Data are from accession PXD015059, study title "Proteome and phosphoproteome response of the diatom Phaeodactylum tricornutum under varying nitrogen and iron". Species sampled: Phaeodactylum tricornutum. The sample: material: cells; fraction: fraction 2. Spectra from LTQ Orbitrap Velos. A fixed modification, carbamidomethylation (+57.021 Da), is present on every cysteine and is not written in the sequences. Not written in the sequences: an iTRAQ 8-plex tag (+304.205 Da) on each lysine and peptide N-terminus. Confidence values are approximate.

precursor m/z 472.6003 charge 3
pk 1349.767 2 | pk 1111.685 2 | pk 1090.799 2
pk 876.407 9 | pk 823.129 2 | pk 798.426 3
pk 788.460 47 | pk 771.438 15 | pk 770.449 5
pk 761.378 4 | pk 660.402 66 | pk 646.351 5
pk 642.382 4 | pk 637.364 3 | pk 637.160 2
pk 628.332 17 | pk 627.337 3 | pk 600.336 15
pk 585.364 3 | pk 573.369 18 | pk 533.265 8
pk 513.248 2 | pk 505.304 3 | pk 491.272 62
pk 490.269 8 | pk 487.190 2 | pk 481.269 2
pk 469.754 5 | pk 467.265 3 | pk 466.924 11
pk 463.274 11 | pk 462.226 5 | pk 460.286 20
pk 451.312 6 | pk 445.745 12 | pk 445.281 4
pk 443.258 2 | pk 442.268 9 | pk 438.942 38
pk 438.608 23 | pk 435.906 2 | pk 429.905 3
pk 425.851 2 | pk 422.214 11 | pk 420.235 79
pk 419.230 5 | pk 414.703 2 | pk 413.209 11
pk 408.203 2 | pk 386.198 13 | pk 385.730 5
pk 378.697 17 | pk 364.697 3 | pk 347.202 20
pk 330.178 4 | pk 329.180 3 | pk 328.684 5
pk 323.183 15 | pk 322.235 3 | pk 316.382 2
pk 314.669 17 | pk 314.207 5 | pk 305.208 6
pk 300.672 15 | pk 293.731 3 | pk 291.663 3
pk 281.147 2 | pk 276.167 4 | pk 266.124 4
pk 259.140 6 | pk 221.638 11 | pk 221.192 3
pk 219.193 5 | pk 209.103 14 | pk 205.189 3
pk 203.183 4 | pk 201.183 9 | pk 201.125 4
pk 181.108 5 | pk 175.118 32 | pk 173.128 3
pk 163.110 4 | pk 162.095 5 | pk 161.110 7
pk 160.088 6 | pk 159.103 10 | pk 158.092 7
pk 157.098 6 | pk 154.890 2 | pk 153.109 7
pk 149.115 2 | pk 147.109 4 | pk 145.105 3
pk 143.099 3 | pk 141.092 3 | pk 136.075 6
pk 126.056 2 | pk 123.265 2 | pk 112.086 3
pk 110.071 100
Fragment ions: 110.071 -> imm. H; 112.086 -> imm. R-NH3; 158.092 -> y1-NH3; 173.128 -> SL-CO internal; 175.118 -> y1; 181.108 -> AH-CO internal; 201.125 -> SL internal; 209.103 -> AH internal; 221.638 -> y4-H2O^2; 259.140 -> y2-NH3; 266.124 -> HQ internal; 276.167 -> y2; 305.208 -> whole tag; 314.207 -> SLL internal; 314.669 -> b3^2; 329.180 -> QSL internal; 330.178 -> y3-NH3; 347.202 -> y3; 378.697 -> b4^2; 385.730 -> y7-H2O^2; 413.209 -> b5-H2O^2; 420.235 -> b1; 422.214 -> b5^2; 442.268 -> y4-H2O; 443.258 -> y4-NH3; 460.286 -> y4; 466.924 -> precursor-NH3^3; 467.265 -> precursor-NH3^3 iso1; 469.754 -> b6-H2O^2; 490.269 -> y9-NH3^2; 491.272 -> b2; 573.369 -> y5; 600.336 -> a3; 628.332 -> b3; 642.382 -> y6-H2O; 660.402 -> y6; 770.449 -> y7-H2O; 771.438 -> y7-NH3; 788.460 -> y7
Possible sequences:
* DAHQSLLATR (99%)
Molecular formula: C53[13C]7H102N19[15N]O19
Precursor mass error: -3.1 ppm
Bond coverage: 9 of 9
Neutral mass: 1414.779 Da
Stretches of unproven order: none